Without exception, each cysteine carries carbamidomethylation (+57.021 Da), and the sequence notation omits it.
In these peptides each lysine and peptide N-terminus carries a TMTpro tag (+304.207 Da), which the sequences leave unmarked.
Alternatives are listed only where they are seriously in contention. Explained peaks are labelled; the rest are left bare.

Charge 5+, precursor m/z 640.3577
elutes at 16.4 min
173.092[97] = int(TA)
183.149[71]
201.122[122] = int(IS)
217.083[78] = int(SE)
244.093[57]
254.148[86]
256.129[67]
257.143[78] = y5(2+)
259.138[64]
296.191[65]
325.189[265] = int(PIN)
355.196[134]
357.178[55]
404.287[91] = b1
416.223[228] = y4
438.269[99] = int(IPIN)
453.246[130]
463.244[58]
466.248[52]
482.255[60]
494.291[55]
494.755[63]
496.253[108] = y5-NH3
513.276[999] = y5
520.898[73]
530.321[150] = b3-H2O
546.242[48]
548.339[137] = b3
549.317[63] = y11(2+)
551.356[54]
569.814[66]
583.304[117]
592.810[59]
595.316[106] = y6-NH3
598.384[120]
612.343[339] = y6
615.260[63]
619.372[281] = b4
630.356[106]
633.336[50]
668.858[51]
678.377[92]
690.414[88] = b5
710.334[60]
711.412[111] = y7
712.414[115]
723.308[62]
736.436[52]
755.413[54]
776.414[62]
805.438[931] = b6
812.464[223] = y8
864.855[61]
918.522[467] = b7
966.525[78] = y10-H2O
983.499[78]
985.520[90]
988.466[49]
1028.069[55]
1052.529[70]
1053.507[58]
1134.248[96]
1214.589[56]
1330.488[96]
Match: VGSAADIPINISETDLSLLTATVVPPSGR
Confidence: very likely
Close rivals: n/a
Mods: only the fixed ones; Formula: C134[13C]7H238N34[15N]2O47; Precursor error: +0.2 ppm; Matched intensity: 63%; Backbone bonds with an ion: 12 of 28; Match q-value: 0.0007; From protein: Filamin-A (FLNA, P21333); Location: 1965-1993; Residues whose order the peaks leave open: G2-S3, P8-L18, L19-A21, P26-R29

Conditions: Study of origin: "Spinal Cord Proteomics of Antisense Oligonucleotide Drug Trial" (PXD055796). organism=Homo sapiens. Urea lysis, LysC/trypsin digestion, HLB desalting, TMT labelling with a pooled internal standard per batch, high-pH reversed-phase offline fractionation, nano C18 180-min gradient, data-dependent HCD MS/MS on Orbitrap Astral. Sample details: run type: fraction series; material: spinal cord tissue; extract: high-pH reversed-phase peptide fraction; fraction: 06. The digesting enzyme was trypsin. Acquired on Orbitrap Astral with HCD.